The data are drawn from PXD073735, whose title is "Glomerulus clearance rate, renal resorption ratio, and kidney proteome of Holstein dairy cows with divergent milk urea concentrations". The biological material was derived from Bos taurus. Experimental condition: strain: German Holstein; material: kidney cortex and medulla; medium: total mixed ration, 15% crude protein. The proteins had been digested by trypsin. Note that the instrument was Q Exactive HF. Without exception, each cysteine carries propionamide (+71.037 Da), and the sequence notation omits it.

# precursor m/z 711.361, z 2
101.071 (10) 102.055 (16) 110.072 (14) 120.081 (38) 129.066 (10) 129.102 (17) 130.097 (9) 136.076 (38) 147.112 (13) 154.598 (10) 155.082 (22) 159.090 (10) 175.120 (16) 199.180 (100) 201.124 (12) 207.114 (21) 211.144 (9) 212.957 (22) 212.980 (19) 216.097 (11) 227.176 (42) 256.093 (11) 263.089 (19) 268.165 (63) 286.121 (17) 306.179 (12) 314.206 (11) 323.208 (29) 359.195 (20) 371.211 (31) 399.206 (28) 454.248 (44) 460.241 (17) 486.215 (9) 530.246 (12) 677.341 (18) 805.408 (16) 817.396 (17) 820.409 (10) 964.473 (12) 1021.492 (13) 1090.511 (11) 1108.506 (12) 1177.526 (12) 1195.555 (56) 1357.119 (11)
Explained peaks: imm. E (102.055), imm. F (120.081), y1-18 (129.102), y1 (147.112), a2 (199.180), b2 (227.176), b3 (314.206), y3 (359.195), y4 (460.241), y7 (817.396), y8 (964.473), y9 (1021.492), y10-18 (1090.511), y10 (1108.506), y11-18 (1177.526), y11 (1195.555)
Candidates, best first:
1. LLSSGFEIDTPDK: very strong
Modifications: none
Formula: C63H100N14O23
Calculated mass: 1420.7086 Da
Explained intensity: 42%
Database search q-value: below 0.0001
Taxon: Bos taurus
Order not shown by the fragments: E7-D9, P11-D12